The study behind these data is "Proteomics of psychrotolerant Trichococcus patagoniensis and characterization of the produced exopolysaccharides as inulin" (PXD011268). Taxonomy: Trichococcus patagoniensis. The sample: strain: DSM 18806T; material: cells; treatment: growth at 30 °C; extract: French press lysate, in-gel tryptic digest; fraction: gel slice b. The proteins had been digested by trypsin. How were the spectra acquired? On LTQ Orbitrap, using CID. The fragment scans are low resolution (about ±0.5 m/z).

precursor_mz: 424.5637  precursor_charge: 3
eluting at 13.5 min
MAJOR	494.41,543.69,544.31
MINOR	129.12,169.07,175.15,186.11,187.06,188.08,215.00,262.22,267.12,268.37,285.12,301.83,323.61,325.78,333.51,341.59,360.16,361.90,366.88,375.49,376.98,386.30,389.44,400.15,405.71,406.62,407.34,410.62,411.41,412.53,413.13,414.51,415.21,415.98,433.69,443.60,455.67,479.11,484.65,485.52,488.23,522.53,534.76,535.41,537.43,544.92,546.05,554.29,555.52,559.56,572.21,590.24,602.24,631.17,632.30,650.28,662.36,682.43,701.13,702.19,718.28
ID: GKVTGFKEYSR
Match confidence: almost certain, 99%
Modifications: none | Molecular formula: C57H90N16O17 | Calculated mass: 1270.6670 Da | Precursor error: +1.8 ppm | Explained intensity: 48% | Backbone bonds with an ion: 6 of 10 | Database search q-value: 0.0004 | Source protein: Glutamate synthase (NADH) small subunit (C8U37_10540, A0A2T5IMU9) | Taxon: Trichococcus patagoniensis | Measured neutral mass: 1270.669 Da | Residues the ladder does not order: G1-K2, T4-F6, E8-Y9
Peak assignments:
b2-NH3	169.07
y1	175.15
b2	186.11
y2	262.22
b3-H2O	267.12
b3	285.12
y6 2+ or b8-H2O 2+	415.21
y8 2+	494.41
y9-H2O 2+	534.76
y9 2+	543.69
y4	554.29
b6	590.24
b7	718.28